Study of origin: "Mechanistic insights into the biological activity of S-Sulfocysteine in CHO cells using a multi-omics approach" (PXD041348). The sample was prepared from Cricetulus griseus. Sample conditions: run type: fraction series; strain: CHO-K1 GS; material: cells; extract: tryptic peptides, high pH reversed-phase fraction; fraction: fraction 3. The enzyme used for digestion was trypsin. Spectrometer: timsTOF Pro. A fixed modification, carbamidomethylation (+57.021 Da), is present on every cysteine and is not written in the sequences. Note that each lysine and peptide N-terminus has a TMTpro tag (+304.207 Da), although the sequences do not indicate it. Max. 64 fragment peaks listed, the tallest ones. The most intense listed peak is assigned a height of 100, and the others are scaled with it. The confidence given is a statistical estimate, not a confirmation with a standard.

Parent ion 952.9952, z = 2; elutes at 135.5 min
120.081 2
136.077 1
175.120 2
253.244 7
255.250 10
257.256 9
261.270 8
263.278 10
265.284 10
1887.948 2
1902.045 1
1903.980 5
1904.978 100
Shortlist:
#1 DFFQNYGNVVELR [60%]
Assigned peaks: 120.081: imm(F) | 136.077: imm(Y) | 175.120: y1+ | 1904.978: precursor+